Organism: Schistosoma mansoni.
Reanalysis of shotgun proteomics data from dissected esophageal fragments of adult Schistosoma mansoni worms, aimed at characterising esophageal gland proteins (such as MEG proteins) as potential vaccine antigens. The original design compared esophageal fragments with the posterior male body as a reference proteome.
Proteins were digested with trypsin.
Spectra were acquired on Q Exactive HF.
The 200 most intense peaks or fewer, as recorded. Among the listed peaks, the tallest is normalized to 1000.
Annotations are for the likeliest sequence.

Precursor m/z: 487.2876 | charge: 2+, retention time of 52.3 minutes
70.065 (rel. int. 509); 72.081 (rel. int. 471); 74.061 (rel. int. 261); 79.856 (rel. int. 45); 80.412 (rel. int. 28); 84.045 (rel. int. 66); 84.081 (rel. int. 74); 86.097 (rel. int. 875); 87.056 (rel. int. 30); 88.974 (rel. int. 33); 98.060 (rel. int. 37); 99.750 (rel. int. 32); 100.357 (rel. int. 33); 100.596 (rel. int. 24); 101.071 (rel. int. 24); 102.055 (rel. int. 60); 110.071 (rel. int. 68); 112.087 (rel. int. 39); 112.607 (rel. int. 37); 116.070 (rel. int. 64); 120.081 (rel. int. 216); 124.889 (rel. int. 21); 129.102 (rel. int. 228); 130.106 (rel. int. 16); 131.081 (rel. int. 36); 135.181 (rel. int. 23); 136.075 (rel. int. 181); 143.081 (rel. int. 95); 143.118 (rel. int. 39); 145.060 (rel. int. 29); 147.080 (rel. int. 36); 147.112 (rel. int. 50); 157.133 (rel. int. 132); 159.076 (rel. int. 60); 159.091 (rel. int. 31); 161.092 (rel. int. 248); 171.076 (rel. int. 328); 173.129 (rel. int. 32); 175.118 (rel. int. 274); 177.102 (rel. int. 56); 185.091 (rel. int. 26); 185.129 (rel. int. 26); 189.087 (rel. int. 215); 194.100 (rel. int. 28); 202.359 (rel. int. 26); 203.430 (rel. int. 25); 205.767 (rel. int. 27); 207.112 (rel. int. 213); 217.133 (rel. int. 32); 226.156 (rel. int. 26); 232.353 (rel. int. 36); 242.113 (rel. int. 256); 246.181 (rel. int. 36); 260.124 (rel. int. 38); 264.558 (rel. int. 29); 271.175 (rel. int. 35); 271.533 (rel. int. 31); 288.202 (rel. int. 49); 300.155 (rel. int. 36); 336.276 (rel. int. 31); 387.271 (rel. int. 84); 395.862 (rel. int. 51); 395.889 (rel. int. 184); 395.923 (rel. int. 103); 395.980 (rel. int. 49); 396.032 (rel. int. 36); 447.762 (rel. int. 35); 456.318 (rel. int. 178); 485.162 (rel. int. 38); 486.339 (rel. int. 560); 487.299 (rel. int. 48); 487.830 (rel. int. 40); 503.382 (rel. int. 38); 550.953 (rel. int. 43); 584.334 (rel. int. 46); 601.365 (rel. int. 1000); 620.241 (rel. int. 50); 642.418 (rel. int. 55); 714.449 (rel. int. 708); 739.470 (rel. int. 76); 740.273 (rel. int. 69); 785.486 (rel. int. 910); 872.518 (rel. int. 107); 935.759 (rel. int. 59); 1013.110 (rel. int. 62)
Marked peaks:
y1 +R 175.118
y2 +L 288.202
y3 +V 387.271
y5 +DV 601.365
y6 +L 714.449
y7 +A 785.486
y8 +S 872.518
b2 +TS 189.087
b3 +A 260.124
y2-NH3 271.175
y5-NH3 584.334
b2-H2O 171.076
b3-H2O 242.113
a1 74.061
a2 161.092
internal SA-CO 131.081
internal AL-CO 157.133
internal SA 159.076
internal AL 185.129
internal ALD 300.155
V immonium 72.081
L/I immonium 86.097
R-NH3 immonium 112.087
Interpretation: TSALDVVLR, firm
Mods: none | Molecular formula: C42H76N12O14 | Theoretical neutral mass: 972.5604 Da | Precursor mass error: +0.3 ppm | Share of listed intensity explained: 58% | Bond coverage: 7 of 8